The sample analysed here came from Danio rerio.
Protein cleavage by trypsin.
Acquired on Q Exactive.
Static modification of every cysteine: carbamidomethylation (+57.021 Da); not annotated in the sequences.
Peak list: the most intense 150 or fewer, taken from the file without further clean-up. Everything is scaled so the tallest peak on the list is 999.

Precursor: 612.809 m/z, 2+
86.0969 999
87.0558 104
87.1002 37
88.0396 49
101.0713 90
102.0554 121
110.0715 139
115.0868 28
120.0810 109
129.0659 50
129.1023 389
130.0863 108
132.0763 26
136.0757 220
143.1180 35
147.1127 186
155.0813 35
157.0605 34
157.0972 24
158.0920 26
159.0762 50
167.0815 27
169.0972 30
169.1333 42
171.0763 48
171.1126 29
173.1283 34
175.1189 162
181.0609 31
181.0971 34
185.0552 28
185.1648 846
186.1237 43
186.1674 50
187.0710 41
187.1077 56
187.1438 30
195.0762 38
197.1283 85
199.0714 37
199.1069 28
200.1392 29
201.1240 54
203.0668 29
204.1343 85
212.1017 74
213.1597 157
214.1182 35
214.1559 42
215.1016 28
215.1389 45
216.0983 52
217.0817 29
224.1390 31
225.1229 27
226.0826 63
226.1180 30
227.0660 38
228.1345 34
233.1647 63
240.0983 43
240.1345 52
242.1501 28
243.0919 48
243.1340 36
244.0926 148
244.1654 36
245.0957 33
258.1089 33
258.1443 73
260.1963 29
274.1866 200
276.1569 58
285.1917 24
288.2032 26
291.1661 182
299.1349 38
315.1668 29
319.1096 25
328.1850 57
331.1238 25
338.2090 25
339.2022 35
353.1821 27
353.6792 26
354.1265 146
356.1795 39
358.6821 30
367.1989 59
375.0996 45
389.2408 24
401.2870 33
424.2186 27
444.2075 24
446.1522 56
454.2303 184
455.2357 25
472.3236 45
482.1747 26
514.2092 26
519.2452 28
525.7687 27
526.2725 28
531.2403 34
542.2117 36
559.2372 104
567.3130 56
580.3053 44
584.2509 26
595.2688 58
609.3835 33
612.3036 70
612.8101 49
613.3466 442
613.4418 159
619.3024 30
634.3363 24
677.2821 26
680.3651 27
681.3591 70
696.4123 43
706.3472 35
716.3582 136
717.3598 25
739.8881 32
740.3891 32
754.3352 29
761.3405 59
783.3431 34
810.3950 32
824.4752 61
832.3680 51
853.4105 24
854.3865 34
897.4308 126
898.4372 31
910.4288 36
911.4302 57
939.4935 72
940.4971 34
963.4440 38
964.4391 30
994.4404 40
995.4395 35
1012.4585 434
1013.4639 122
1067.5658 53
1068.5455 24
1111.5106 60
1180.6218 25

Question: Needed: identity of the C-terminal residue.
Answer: K, lysine.

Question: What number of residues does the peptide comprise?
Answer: The peptide is 11 residues long.

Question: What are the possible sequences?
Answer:
- LVDSENLYSGK (0.99)

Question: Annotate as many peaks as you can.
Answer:
immonium L/I	86.0969
immonium N	87.0558
immonium L/I isotope	87.1002
immonium D	88.0396
immonium E	102.0554
y1-H2O	129.1023
y1-NH3	130.0863
immonium Y	136.0757
y1	147.1127
int DS-H2O	185.0552
a2	185.1648
y2-H2O	186.1237
a2 isotope	186.1674
y2-NH3	187.1077
int SE-H2O	199.0714
int NL-CO	200.1392
int DS	203.0668
y2	204.1343
b2	213.1597
int VD	215.1016
int EN-CO	216.0983
int SE	217.0817
int EN-H2O	226.0826
int NL	228.1345
int EN	244.0926
int EN isotope	245.0957
y3	291.1661
b3	328.1850
int SEN	331.1238
int SENL	444.2075
int DSEN	446.1522
y4	454.2303
y4 isotope	455.2357
y5	567.3130
precursor++	612.8101
y6	681.3591
y7	810.3950
y8	897.4308
y8 isotope	898.4372
y9-H2O	994.4404
y9-H2O isotope	995.4395
y9	1012.4585
y9 isotope	1013.4639

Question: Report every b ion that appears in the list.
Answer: b2 and b3.

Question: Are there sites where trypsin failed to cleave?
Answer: No site was missed.